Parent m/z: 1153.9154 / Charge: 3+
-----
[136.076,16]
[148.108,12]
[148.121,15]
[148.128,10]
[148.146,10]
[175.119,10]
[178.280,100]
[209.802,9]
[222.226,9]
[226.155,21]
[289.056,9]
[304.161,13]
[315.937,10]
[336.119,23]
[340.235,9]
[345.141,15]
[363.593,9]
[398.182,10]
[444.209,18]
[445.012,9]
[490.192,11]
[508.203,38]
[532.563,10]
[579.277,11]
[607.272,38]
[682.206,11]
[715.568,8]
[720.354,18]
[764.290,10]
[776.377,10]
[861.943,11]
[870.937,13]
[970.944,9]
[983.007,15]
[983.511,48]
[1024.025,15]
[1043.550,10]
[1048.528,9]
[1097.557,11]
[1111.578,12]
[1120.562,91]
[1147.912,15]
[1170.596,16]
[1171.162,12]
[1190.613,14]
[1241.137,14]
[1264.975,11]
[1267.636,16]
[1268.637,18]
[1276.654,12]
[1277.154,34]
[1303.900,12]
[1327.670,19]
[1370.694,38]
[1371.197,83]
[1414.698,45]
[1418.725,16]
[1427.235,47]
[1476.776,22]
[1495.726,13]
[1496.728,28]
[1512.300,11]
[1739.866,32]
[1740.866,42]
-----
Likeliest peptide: YGDTAVLSTATASKEPKPLDFFPLTVNYEER
Chance of being right: 0.99
PTMs: none | Chemical formula: C157H239N37O51 | Theoretical neutral mass: 3458.7246 Da | Matched intensity: 62% | Cleavages seen: 16 of 30 | Protein match: Polyribonucleotide nucleotidyltransferase (pnp, P50849) | Residues: 36-66 | Precursor neutral mass: 3458.724 Da
Assignments: {"136.076": "imm. Y", "175.119": "y1", "226.155": "internal PK", "304.161": "y2", "336.119": "b3", "345.141": "internal GDTA", "490.192": "b5-H2O", "508.203": "b5", "579.277": "a6", "607.272": "b6", "720.354": "b7", "983.007": "y16++", "1111.578": "y18++", "1120.562": "y9", "1147.912": "precursor-H2O+++", "1170.596": "b22++", "1190.613": "y20++", "1241.137": "y21++", "1267.636": "y10", "1268.637": "y10 iso1", "1276.654": "y22++", "1277.154": "y22++ iso1", "1370.694": "y24++", "1371.197": "y24++ iso1", "1414.698": "y11", "1418.725": "y25-NH3++", "1427.235": "y25++", "1476.776": "y26++", "1495.726": "b15", "1512.300": "y27++", "1739.866": "y14", "1740.866": "y14 iso1"}

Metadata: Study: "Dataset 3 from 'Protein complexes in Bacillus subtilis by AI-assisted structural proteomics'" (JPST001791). Species of origin: Bacillus subtilis subsp. subtilis str. 168. Conditions of this sample: strain: 168; material: cells, soluble proteome; treatment: in-cell crosslinking with DSSO; extract: crosslinked peptides enriched by cation exchange and size exclusion chromatography. Proteins were subjected to digestion with trypsin. Tandem mass spectra were obtained on Orbitrap Fusion Lumos.